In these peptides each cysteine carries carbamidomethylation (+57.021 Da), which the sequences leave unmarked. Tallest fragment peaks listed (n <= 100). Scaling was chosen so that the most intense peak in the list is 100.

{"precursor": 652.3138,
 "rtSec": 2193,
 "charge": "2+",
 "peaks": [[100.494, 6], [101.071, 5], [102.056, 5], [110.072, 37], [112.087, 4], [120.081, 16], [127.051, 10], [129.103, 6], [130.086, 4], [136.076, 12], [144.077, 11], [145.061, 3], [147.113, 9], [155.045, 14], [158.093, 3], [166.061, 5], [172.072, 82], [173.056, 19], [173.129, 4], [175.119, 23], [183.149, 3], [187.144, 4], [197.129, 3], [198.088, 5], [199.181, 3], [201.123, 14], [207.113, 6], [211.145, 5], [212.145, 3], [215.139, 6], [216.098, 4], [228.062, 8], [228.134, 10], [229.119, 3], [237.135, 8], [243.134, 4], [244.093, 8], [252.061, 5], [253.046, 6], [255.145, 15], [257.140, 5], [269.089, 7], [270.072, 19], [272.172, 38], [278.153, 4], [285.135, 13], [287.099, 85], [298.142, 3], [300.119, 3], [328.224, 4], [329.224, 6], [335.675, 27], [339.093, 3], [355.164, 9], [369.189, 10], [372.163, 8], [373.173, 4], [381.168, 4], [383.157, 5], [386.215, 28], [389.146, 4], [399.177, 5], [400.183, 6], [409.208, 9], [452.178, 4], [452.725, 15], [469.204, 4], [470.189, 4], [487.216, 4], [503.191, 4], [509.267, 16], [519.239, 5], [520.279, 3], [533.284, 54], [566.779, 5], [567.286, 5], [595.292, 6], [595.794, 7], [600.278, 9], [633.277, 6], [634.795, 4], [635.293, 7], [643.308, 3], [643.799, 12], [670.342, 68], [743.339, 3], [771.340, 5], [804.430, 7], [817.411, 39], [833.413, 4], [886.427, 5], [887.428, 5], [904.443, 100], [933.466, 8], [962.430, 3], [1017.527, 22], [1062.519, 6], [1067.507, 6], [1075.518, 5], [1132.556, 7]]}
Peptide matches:
1. NGDISFHFNPR [0.99]
Monoisotopic mass: 1302.6105 Da
Precursor mass error: +1.9 ppm
Explained intensity: 76%
Backbone bonds with an ion: 10 of 10
Neutral mass: 1302.613 Da
Order not fixed by the main ion series: none
Peaks accounted for:
ion	m/z
y1 +R	175.12
y2 +P	272.17
y3 +N	386.22
y4 +F	533.28
y5 +H	670.34
y5(2+)	335.68
y6 +F	817.41
y6(2+)	409.21
y7 +S	904.44
y7(2+)	452.73
y8 +I	1017.53
y8(2+)	509.27
y9 +D	1132.56
y9(2+)	566.78
y10(2+) +G	595.29
b2 +NG	172.07
b3 +D	287.10
b4 +I	400.18
b5 +S	487.22
b7 +FH	771.34
y1-17	158.09
y2-17	255.15
y3-17	369.19
y7-18	886.43
b2-17	155.05
b3-18	269.09
b3-17	270.07
b4-17	383.16
b5-18	469.20
b5-17	470.19
a2	144.08
p-18(2+)	643.31
p-17(2+)	643.80
internal GD-28	145.06
internal GD	173.06
internal IS-28	173.13
internal IS	201.12
internal DI	229.12
internal FH-28	257.14
internal FH	285.14
internal GDIS	373.17
internal HFN	399.18
internal SFHF	519.24
imm(H)	110.07
imm(R-17)	112.09
imm(F)	120.08
y9(2+) M+1	567.29
y10(2+) M+1	595.79
y7-18 M+1	887.43

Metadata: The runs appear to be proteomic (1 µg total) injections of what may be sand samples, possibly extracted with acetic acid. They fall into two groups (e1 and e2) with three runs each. The peptides result from digestion with trypsin. Acquired with HCD fragmentation.